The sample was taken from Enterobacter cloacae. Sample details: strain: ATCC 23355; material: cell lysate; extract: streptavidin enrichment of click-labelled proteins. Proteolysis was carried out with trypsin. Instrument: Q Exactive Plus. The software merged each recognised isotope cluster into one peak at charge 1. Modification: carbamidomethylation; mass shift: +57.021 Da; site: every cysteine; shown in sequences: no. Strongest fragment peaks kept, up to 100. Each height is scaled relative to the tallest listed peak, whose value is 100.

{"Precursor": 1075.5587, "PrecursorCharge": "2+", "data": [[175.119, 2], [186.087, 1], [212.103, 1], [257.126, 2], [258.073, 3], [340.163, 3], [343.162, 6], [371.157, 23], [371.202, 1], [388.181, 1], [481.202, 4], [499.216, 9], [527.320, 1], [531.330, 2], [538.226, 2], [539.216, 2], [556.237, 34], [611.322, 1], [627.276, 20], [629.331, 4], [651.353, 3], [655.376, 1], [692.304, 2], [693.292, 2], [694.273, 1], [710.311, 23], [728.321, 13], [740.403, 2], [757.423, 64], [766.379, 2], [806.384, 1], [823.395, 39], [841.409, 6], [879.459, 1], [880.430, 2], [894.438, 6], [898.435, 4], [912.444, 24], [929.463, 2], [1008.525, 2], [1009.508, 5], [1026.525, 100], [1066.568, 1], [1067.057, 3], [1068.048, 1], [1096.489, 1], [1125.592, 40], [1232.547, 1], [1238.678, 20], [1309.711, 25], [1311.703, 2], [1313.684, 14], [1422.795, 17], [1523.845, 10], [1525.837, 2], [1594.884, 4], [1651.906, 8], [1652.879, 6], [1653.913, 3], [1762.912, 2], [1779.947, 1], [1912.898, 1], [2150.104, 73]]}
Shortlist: {"[Formyl]-NDLQGATLAIVPGDPERVEK": "90%"}
Modifications: formylation on the N-terminus; Monoisotopic mass: 2149.1015 Da; Mass error: +0.6 ppm; Explained intensity: 88%; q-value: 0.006; Measured neutral mass: 2149.103 Da; Order not fixed by the main ion series: N1-D2, G13-D14, P15-E16, R17-K20
Assigned peaks: y4 = 531.33, y6 +PE = 757.42, y8 +GD = 929.46, y9 +P = 1026.53, y10 +V = 1125.59, y11 +I = 1238.68, y12 +A = 1309.71, y13 +L = 1422.80, y14 +T = 1523.85, y15 +A = 1594.88, y16 +G = 1651.91, b2 +[Formyl]-ND = 258.07, b3 +L = 371.16, b4 +Q = 499.22, b5 +G = 556.24, b6 +A = 627.28, b7 +T = 728.32, b8 +L = 841.41, b9 +A = 912.44, b4-H2O = 481.20, b5-H2O = 538.23, b5-NH3 = 539.22, b7-H2O = 710.31, b8-H2O = 823.40, b9-H2O = 894.44, a3 = 343.16, parent = 2150.10, int. QG = 186.09, int. QGA = 257.13